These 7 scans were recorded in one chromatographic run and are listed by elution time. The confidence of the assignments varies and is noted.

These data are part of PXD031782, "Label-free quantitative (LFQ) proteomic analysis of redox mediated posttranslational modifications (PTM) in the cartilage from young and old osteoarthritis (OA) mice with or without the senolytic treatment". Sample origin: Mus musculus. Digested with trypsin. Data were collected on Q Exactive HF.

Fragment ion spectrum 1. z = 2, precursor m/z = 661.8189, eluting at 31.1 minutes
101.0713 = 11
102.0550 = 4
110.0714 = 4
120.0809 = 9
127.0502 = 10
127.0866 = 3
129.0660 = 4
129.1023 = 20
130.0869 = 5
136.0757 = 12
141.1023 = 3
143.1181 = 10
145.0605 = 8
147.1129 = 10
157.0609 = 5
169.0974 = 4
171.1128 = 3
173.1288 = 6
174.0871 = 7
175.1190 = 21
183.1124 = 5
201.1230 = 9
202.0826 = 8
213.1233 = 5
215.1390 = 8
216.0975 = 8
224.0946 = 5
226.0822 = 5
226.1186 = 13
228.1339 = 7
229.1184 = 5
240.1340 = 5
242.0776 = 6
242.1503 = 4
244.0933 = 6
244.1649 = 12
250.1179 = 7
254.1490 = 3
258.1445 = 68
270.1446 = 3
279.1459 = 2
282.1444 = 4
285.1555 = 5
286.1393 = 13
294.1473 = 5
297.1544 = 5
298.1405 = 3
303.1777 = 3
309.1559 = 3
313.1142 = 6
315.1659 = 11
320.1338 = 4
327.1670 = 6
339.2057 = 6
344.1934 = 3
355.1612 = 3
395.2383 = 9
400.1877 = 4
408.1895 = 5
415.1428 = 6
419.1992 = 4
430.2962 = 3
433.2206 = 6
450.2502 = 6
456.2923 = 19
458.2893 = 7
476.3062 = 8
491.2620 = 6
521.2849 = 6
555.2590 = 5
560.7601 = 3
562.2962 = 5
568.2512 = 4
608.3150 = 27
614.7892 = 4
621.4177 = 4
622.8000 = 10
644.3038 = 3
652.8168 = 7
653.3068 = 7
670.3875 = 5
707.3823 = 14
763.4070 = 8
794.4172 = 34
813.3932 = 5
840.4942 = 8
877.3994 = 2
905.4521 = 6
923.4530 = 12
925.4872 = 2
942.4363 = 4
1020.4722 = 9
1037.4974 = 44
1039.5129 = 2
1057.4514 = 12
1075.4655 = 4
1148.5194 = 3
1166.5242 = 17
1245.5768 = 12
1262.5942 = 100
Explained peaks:
  175.1190 y1
  303.1777 y2
  450.2502 y3
  521.2849 y4
  608.3150 y5
  707.3823 y6
  794.4172 y7
  923.4530 y8
  1037.4974 y9
  286.1393 b2
  400.1877 b3
  1020.4722 b9
  1148.5194 b10
  433.2206 y3-NH3
  905.4521 y8-H2O
  145.0605 a1
  258.1445 a2
  652.8168 parent-H2O++
  653.3068 parent-NH3++
  101.0713 imm Q
  102.0550 imm E
  120.0809 imm F
Best hit: [Carbamidomethyl]-DLNESVSAFQR
Conf.: likely, 65%

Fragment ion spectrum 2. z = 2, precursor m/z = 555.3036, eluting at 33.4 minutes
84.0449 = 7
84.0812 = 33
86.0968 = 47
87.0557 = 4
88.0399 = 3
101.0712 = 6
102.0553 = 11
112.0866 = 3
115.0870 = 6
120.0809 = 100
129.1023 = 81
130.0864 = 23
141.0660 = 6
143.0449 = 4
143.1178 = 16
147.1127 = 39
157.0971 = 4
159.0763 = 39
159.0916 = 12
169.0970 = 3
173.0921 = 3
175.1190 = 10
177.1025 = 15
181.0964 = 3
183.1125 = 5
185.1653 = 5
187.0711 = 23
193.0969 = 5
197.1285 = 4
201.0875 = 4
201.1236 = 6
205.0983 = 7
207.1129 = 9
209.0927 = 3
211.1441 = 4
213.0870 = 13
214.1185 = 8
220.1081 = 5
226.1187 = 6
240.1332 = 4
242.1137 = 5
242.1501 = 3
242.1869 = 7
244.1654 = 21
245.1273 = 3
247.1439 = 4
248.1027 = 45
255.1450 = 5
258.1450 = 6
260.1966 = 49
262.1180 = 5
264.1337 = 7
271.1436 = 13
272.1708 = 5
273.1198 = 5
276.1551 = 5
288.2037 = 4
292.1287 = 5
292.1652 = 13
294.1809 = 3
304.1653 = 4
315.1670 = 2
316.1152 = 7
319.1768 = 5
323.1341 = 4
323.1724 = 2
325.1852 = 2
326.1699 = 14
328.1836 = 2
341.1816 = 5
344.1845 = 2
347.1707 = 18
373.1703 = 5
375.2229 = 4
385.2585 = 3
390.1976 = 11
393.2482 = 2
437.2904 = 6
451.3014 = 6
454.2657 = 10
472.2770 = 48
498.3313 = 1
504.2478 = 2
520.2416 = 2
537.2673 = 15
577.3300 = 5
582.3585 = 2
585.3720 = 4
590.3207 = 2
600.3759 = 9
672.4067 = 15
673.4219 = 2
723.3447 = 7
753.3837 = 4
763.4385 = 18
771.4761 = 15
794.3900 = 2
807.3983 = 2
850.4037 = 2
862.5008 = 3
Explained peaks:
  147.1127 y1
  260.1966 y2
  375.2229 y3
  472.2770 y4
  600.3759 y5
  763.4385 y6
  862.5008 y7
  248.1027 b2
  347.1707 b3
  850.4037 b7
  129.1023 y1-H2O
  130.0864 y1-NH3
  242.1869 y2-H2O
  454.2657 y4-H2O
  582.3585 y5-H2O
  220.1081 a2
  319.1768 a3
  326.1699 internal-PDL
  341.1816 internal-KPD
  504.2478 internal-YKPD
  84.0812 imm K-NH3
  86.0968 imm L/I
  88.0399 imm D
  120.0809 imm F
Best hit: [Carbamyl]-GFVYKPDLK
Conf.: probable, 85%
Theoretical neutral mass: 1108.5917 Da; Residues whose order the peaks leave open: G1-F2

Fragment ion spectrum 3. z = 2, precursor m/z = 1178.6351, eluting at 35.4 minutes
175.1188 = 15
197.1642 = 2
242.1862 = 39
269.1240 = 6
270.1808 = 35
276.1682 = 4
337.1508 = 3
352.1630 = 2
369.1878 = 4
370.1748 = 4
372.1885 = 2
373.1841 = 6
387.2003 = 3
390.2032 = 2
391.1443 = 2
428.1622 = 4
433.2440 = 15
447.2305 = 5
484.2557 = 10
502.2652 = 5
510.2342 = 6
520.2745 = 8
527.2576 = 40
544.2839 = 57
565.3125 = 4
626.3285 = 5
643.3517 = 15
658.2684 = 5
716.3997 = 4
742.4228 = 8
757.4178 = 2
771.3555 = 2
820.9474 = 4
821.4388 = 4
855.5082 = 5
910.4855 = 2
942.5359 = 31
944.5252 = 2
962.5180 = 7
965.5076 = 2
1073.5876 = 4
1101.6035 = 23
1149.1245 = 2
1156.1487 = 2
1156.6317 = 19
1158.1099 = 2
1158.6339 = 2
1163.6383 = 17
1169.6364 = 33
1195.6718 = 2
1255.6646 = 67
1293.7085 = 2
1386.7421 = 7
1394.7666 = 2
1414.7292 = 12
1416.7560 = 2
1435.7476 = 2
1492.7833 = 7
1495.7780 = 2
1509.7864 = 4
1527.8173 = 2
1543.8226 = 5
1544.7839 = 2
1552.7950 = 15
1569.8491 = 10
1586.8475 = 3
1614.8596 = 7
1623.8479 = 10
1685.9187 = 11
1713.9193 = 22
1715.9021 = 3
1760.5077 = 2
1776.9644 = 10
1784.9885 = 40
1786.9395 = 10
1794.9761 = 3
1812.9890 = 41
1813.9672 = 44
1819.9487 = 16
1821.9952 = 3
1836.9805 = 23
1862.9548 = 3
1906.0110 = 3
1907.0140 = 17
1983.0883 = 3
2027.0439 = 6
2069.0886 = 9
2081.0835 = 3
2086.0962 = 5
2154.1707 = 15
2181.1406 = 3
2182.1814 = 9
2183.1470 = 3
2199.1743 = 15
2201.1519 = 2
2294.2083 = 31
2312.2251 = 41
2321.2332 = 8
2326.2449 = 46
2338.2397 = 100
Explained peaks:
  175.1188 y1
  276.1682 y2
  390.2032 y3
  447.2305 y4
  544.2839 y5
  643.3517 y6
  742.4228 y7
  855.5082 y8
  942.5359 y9
  1255.6646 y12
  1569.8491 y15
  820.9474 y16++
  1836.9805 y18
  962.5180 y19++
  270.1808 b2
  433.2440 b3
  520.2745 b4
  716.3997 b6
  1101.6035 b10
  1414.7292 b13
  1614.8596 b15
  1713.9193 b16
  1812.9890 b17
  2081.0835 b20
  2182.1814 b21
  373.1841 y3-NH3
  527.2576 y5-NH3
  626.3285 y6-NH3
  1495.7780 y14-NH3
  1552.7950 y15-NH3
  1623.8479 y16-NH3
  1819.9487 y18-NH3
  910.4855 y18-NH3++
  1906.0110 y19-H2O
  1907.0140 y19-NH3
  2069.0886 y20-H2O
  502.2652 b4-H2O
  1794.9761 b17-H2O
  242.1862 a2
  1386.7421 a13
  1586.8475 a15
  1685.9187 a16
  1784.9885 a17
  1169.6364 parent-H2O++
  269.1240 internal-PGN
  370.1748 internal-PGNT
Best hit: [Carbamidomethyl]-IVYSPVAGTRPSESIVVPGNTR
Conf.: likely, 70%

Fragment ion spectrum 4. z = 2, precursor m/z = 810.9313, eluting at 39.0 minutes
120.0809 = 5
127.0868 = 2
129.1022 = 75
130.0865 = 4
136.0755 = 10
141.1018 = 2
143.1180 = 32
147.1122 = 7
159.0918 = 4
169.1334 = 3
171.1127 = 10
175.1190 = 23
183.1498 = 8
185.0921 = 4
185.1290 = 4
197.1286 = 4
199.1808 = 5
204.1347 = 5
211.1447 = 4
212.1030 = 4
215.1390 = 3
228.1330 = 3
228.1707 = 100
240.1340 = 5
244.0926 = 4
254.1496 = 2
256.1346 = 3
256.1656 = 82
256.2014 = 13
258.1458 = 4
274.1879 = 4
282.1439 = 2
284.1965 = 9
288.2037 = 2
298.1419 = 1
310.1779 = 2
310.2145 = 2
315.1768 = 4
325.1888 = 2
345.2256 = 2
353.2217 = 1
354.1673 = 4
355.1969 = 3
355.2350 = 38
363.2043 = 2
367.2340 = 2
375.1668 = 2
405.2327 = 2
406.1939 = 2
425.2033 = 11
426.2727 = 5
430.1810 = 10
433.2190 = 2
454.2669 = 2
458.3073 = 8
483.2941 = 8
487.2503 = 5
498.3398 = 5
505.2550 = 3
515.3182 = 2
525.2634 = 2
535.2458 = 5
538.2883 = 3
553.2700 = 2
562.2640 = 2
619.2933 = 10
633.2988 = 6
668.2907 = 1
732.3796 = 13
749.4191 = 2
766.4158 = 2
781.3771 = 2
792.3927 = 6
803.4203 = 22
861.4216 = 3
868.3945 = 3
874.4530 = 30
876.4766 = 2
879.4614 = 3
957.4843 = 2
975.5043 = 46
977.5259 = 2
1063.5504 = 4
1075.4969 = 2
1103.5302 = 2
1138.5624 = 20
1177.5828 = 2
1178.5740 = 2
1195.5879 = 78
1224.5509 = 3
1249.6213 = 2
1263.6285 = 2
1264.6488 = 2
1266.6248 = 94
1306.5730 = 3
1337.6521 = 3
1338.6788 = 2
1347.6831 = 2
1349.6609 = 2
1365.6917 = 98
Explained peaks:
  175.1190 y1
  274.1879 y2
  345.2256 y3
  505.2550 y4
  619.2933 y5
  732.3796 y6
  803.4203 y7
  874.4530 y8
  975.5043 y9
  1138.5624 y10
  1195.5879 y11
  1266.6248 y12
  1365.6917 y13
  256.1656 b2
  355.2350 b3
  426.2727 b4
  483.2941 b5
  1347.6831 b13
  957.4843 y9-H2O
  1177.5828 y11-H2O
  1178.5740 y11-NH3
  129.1022 a1
  228.1707 a2
  143.1180 internal-VA-CO
  171.1127 internal-VA
  185.1290 internal-AL
  228.1330 internal-LN
  136.0755 imm Y
Best hit: [Carbamidomethyl]-VVVAGYTAALNC[Carbamidomethyl]AVR
Conf.: likely, 65%

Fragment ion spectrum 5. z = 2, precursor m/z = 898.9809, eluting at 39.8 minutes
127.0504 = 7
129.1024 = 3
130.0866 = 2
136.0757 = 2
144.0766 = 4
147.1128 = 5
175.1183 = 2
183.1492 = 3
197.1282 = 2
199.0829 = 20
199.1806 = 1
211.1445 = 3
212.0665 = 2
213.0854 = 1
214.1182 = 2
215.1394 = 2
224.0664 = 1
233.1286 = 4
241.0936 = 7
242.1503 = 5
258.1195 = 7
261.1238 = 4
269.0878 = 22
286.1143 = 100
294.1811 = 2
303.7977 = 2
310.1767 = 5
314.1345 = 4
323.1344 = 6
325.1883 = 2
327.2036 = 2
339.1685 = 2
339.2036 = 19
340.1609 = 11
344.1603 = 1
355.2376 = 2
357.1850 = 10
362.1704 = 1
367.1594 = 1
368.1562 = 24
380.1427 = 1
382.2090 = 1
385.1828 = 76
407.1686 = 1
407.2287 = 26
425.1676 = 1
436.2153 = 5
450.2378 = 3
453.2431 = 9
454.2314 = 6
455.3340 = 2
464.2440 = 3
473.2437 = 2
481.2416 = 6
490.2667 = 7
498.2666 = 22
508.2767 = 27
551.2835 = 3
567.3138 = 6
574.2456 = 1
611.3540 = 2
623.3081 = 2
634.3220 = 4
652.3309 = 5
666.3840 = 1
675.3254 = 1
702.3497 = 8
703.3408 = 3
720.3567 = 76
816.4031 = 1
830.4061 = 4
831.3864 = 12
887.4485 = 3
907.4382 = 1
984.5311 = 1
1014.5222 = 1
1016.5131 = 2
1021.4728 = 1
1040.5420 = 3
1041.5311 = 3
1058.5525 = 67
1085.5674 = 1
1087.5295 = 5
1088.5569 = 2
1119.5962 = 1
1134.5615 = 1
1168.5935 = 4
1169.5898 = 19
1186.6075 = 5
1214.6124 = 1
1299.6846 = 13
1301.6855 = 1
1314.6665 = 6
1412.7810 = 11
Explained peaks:
  147.1128 y1
  310.1767 y2
  407.2287 y3
  508.2767 y4
  623.3081 y5
  720.3567 y6
  1058.5525 y9
  1186.6075 y10
  1299.6846 y11
  1412.7810 y12
  286.1143 b2
  385.1828 b3
  498.2666 b4
  611.3540 b5
  129.1024 y1-H2O
  130.0866 y1-NH3
  490.2667 y4-H2O
  702.3497 y6-H2O
  830.4061 y7-H2O
  831.3864 y7-NH3
  1040.5420 y9-H2O
  1041.5311 y9-NH3
  1168.5935 y10-H2O
  1169.5898 y10-NH3
  269.0878 b2-NH3
  368.1562 b3-NH3
  481.2416 b4-NH3
  144.0766 a1
  258.1195 a2
  357.1850 a3
  183.1492 internal-PL-CO
  211.1445 internal-PL
  213.0854 internal-PD
  214.1182 internal-NV
  233.1286 internal-PY-CO
  242.1503 internal-LQ
  261.1238 internal-PY
  314.1345 internal-PDT
  327.2036 internal-NVI
  339.2036 internal-LQP
  344.1603 internal-TPY-H2O
  362.1704 internal-TPY
  454.2314 internal-LQPD
  551.2835 internal-PLQPD
  652.3309 internal-PLQPDT
  136.0757 imm Y
Best hit: [Carbamidomethyl]-NNVILQPLQPDTPYK
Conf.: likely, 70%

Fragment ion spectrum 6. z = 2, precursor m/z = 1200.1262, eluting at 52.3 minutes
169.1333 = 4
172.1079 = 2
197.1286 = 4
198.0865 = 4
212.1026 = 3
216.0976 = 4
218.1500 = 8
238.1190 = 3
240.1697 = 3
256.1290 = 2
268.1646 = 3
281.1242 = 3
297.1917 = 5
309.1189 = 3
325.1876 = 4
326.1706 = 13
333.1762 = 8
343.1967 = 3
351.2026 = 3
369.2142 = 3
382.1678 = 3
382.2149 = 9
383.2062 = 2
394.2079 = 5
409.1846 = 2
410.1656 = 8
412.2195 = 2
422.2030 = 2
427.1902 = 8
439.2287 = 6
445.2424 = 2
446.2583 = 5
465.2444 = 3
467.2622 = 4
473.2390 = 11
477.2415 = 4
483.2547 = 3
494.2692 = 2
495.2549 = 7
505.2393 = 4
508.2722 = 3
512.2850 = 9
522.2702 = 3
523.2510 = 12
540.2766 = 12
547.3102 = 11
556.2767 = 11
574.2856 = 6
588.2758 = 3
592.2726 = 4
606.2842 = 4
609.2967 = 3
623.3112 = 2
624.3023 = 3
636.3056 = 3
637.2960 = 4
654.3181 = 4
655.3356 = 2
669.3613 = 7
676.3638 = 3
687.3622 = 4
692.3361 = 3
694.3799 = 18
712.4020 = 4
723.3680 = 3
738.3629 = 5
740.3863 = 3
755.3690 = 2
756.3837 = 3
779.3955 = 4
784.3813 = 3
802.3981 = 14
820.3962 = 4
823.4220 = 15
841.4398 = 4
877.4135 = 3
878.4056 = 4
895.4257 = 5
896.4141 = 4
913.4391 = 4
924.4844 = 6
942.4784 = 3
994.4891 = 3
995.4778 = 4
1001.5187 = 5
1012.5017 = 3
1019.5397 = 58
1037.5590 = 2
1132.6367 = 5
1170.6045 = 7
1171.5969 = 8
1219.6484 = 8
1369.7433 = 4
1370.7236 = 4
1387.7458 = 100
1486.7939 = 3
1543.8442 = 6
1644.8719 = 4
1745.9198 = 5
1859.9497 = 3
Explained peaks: nothing assigned
Best hit: unknown

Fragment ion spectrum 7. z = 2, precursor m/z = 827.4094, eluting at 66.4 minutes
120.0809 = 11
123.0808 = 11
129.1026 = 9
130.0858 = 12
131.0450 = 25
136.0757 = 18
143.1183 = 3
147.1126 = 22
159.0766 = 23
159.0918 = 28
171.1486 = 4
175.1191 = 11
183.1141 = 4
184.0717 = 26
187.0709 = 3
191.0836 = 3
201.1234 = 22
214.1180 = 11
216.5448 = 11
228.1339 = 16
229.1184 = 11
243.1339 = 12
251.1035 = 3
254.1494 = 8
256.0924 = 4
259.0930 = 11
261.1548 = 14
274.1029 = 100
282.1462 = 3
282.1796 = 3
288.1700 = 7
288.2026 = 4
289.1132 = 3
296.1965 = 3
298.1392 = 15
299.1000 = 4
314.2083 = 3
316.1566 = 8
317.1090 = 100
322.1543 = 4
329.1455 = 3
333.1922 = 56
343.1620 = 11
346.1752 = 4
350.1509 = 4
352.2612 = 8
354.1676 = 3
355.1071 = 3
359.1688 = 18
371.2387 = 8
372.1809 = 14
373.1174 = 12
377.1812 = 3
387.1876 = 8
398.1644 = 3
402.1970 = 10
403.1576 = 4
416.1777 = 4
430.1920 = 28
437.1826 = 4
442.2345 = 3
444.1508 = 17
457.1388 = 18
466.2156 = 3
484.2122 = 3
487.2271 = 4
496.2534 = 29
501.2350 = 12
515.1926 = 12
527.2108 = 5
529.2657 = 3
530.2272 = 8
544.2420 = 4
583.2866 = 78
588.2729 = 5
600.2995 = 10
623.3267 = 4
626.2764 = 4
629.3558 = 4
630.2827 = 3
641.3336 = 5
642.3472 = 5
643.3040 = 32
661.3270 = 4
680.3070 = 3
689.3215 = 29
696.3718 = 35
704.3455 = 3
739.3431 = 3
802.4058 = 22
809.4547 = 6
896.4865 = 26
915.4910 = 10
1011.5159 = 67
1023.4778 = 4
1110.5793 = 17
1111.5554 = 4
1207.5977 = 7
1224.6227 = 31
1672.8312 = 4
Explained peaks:
  147.1126 y1
  333.1922 y2
  496.2534 y3
  583.2866 y4
  696.3718 y5
  809.4547 y6
  896.4865 y7
  1011.5159 y8
  1110.5793 y9
  1224.6227 y10
  131.0450 b1
  317.1090 b3
  430.1920 b4
  643.3040 b6
  129.1026 y1-H2O
  130.0858 y1-NH3
  1207.5977 y10-NH3
  184.0717 b2-H2O
  299.1000 b3-H2O
  527.2108 b5-NH3
  626.2764 b6-NH3
  289.1132 a3
  402.1970 a4
  159.0766 internal-AD-CO
  183.1141 internal-SI-H2O
  187.0709 internal-AD
  201.1234 internal-SI
  214.1180 internal-NV
  228.1339 internal-LN
  229.1184 internal-DL
  251.1035 internal-SY
  296.1965 internal-SII-H2O
  314.2083 internal-SII
  322.1543 internal-YW-CO
  329.1455 internal-NVD
  343.1620 internal-DLN
  350.1509 internal-YW
  416.1777 internal-NVDS
  437.1826 internal-SYW
  136.0757 imm Y
  159.0918 imm W
Best hit: [Carbamyl]-SADLNVDSIISYWK
Conf.: likely, 70%